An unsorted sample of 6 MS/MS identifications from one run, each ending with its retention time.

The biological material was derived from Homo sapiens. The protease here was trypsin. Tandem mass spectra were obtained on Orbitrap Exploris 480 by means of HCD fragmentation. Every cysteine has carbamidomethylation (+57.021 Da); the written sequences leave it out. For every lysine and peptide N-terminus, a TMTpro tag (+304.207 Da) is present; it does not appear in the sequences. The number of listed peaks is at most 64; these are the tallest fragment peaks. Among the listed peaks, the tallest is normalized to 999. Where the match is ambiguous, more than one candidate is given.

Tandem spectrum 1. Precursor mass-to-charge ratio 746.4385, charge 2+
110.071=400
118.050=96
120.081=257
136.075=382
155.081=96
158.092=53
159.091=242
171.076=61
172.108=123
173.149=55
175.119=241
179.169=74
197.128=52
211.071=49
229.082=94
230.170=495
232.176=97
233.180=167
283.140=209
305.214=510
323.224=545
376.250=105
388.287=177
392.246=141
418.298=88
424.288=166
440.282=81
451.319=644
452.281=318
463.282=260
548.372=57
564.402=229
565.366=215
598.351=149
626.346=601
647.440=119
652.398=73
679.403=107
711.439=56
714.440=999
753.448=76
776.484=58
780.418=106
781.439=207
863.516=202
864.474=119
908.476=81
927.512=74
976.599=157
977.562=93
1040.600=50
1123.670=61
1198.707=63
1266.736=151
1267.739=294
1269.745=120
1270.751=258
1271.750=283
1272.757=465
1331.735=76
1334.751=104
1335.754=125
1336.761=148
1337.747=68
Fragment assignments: imm. F 120.081 | whole tag 305.214 | a1+ 424.288 | y1+ 451.319 | b1+ 452.281 | y2+ 564.402 | b2+ 565.366 | y3-CH4SO+ 647.440 | b3+ 652.398 | y3+ 711.439 | p-CH4SO++ 714.440 | a4+ 753.448 | y4-CH4SO+ 776.484 | b4+ 781.439 | y5-CH4SO+ 863.516 | b5-CH4SO+ 864.474 | y5+ 927.512 | y6-CH4SO+ 976.599 | b6-CH4SO+ 977.562 | y6+ 1040.600
Best match: FLSEM(+15.99)LK 98%
Elution time: 79.2 minutes

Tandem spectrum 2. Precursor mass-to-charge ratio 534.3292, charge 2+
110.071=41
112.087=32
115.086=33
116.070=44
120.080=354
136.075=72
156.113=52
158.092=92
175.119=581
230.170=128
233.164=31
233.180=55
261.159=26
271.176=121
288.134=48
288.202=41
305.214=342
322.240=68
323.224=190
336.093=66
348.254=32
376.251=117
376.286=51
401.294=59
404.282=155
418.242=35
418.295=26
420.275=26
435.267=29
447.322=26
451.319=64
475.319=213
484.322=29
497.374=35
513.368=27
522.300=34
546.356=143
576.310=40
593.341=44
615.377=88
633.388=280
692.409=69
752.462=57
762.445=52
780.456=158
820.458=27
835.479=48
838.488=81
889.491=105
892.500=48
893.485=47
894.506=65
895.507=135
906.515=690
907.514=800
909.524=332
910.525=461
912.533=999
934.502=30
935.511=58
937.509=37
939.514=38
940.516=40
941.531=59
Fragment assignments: imm. R-NH3 112.087 | imm. F 120.080 | y1-NH3+ 158.092 | y1+ 175.119 | y2-NH3+ 271.176 | y2+ 288.202 | whole tag 305.214 | a1+ 348.254 | b1+ 376.251 | y3-NH3+ 418.242 | y3+ 435.267 | a2+ 447.322 | b2+ 475.319 | y4+ 522.300 | b3+ 546.356 | y5-NH3+ 576.310 | y5+ 593.341 | b4-H2O+ 615.377 | b4+ 633.388 | y6+ 692.409 | a5+ 752.462 | b5-H2O+ 762.445 | b5+ 780.456
Best match: AVASFLR 99%
Elution time: 63.1 minutes

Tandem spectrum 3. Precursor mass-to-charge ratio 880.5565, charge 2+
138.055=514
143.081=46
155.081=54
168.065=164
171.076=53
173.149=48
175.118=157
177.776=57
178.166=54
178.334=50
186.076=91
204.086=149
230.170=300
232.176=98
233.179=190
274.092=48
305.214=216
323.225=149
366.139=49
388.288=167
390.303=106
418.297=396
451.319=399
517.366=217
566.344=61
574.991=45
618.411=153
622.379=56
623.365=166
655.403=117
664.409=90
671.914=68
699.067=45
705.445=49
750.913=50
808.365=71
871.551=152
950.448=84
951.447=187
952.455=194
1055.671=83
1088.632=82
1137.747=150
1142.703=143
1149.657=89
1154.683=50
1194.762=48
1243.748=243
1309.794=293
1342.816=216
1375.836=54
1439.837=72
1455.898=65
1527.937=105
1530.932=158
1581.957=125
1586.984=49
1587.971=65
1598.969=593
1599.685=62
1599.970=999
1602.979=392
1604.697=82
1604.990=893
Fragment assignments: whole tag 305.214 | a1+ 390.303 | b1+ 418.297 | y1+ 451.319 | b2+ 517.366 | y2+ 566.344 | b3+ 618.411 | y6++ 622.379 | y3+ 623.365 | b7++ 655.403 | y7++ 671.914 | b4+ 705.445 | p-H2O++ 871.551 | y4+ 1055.671 | b5+ 1137.747 | y5+ 1142.703 | b6+ 1194.762 | y6+ 1243.748 | b7+ 1309.794 | y7+ 1342.816
Best match: LVTSKGDK 99%
Elution time: 48.3 minutes

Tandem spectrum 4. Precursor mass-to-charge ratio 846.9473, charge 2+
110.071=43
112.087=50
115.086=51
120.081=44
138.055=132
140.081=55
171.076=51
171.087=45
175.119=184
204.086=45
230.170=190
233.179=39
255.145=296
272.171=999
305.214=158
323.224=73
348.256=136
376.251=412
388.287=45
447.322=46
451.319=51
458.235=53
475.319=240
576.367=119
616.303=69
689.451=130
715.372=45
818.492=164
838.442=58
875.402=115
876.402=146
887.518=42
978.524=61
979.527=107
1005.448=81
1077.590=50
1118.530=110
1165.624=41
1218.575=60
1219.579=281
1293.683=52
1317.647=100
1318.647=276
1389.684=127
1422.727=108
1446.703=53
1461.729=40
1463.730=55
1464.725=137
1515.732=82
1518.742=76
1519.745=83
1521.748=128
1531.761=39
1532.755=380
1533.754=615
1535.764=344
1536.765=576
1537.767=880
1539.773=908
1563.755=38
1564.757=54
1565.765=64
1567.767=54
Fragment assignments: imm. R-NH3 112.087 | y1+ 175.119 | y2-NH3+ 255.145 | y2+ 272.171 | whole tag 305.214 | a1+ 348.256 | b1+ 376.251 | a2+ 447.322 | y4+ 458.235 | b2+ 475.319 | b3+ 576.367 | y6+ 616.303 | b4+ 689.451 | y7+ 715.372 | b5+ 818.492 | p-NH3++ 838.442 | y8+ 875.402 | b6+ 978.524 | b7+ 1077.590 | y11+ 1218.575 | y12+ 1317.647
Best match: AVTLECVSAGEPR 99%
Elution time: 64.2 minutes

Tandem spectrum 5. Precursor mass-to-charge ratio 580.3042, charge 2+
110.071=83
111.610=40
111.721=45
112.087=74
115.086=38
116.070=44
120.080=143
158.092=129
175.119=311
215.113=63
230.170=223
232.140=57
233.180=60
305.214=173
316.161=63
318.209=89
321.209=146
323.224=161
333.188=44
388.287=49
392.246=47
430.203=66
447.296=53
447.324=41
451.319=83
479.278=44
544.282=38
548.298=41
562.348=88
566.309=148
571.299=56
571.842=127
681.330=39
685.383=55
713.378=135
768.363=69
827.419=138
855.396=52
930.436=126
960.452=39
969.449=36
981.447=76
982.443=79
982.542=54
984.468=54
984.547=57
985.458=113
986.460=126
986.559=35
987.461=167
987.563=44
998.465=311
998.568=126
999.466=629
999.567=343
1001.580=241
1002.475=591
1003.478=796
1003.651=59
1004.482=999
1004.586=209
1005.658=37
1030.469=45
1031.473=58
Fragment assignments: imm. R-NH3 112.087 | imm. F 120.080 | y1-NH3+ 158.092 | y1+ 175.119 | y2-NH3+ 215.113 | y2+ 232.140 | whole tag 305.214 | y3-NH3+ 316.161 | y3+ 333.188 | b1+ 392.246 | y4-NH3+ 430.203 | b2+ 479.278 | b3-H2O+ 548.298 | b3+ 566.309 | p-H2O++ 571.299 | y6+ 681.330 | a4+ 685.383 | b4+ 713.378 | y7+ 768.363 | b5+ 827.419
Best match: SSSFNTGR 99%
Elution time: 27.7 minutes

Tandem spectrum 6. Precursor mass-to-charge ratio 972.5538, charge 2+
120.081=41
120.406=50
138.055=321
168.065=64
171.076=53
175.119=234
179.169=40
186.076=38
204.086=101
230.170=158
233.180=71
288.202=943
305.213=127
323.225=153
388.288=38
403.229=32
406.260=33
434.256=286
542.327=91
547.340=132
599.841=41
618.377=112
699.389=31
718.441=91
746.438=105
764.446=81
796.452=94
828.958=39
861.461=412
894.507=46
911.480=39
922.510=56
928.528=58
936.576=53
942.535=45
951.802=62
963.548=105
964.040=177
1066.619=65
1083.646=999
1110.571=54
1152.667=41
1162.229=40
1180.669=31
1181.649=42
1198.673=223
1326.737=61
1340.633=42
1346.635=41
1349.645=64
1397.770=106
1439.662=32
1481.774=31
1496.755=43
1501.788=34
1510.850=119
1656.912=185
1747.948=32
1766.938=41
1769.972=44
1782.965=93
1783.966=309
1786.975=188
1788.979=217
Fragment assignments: imm. F 120.081 | y1+ 175.119 | y2+ 288.202 | whole tag 305.213 | y3+ 403.229 | a1+ 406.260 | b1+ 434.256 | y6++ 542.327 | b2+ 547.340 | y7++ 599.841 | b3+ 618.377 | y9++ 699.389 | a4+ 718.441 | b4+ 746.438 | int. DFKT 796.452 | b9++ 828.958 | b5+ 861.461 | y5+ 936.576 | p-H2O++ 963.548 | p-NH3++ 964.040 | y6-NH3+ 1066.619 | y6+ 1083.646 | y7-H2O+ 1180.669 | y7-NH3+ 1181.649 | y7+ 1198.673 | y8+ 1326.737 | y9+ 1397.770 | y10+ 1510.850 | b9+ 1656.912
Best match: EIAQDFKTDLR 99%
Elution time: 67.5 minutes